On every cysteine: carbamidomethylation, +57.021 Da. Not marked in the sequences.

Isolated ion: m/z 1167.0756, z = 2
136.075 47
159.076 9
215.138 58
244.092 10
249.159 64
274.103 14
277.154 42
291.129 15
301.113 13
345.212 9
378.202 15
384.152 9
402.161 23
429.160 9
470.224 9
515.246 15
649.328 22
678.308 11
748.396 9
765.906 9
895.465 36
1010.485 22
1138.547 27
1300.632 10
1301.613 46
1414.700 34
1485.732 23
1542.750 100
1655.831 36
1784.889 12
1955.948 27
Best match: YITGDQLGALYQDFVRDYPV, 99%
Mass error: -0.4 ppm | Share of listed intensity explained: 88% | From protein: Gamma-enolase (ENO2, P09104) | Location: 270-289 | Observed mass: 2332.137 Da | Stretches of unproven order: Y1-I2, G4-Q6, R16-D17, P19-V20
Assigned peaks:
y13 1542.750
a2 249.159
y2 215.138
imm. Y 136.075
y10 1301.613
b2 277.154
y14 1655.831
y7 895.465
y11 1414.700
y9 1138.547
b17 1955.948
y12 1485.732
TGDQ internal 402.161
y5 649.328
y8 1010.485
b3 378.202
TGD internal 274.103
GDQ internal 301.113
b6 678.308
DQ internal 244.092
TG internal 159.076
y6 748.396

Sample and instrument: Material from Homo sapiens was analysed. Sample conditions: clinical group: histologically normal; time: adult; material: frontal cortex; extract: basic reversed-phase peptide fractionation; method: basic reversed-phase fractionation, LTQ Orbitrap Elite; fraction: 07. Which fragmentation method? HCD.